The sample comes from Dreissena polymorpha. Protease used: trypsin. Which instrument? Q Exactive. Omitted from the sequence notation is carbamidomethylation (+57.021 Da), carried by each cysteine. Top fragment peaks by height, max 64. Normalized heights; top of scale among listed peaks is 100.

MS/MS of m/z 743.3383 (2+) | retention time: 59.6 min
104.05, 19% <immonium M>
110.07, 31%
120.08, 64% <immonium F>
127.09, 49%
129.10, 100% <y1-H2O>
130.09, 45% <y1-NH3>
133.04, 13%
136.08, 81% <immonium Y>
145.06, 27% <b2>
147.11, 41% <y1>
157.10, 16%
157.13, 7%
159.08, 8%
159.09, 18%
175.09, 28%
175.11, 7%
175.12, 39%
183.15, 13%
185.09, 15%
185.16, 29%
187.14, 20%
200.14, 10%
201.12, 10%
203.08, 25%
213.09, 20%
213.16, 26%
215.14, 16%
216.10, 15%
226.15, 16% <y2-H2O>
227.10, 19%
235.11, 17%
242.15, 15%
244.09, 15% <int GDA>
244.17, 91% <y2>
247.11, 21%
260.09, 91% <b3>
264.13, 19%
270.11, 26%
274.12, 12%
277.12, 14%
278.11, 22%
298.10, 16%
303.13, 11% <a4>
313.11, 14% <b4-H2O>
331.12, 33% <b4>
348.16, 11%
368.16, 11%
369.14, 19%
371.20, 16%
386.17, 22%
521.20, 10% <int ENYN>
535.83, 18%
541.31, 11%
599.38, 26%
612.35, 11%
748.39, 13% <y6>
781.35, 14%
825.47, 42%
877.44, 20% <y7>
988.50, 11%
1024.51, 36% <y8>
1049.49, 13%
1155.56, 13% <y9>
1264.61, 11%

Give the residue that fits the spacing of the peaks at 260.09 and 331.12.
Gap of 71.03 observed, consistent with residue mass 71.04 for alanine (A).

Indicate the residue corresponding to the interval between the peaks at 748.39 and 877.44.
Spacing 129.05 -> glutamate (E), residue mass 129.04.

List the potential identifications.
{"SGDAMFENYNIPK": 0.99}
Looks chimeric with: TTYAMVFDTM[Oxidation]CNYAGLHSK [z=3] - 371.20 (y3) | 541.31 (y5) | 612.35 (y6) | 1049.49 (y9)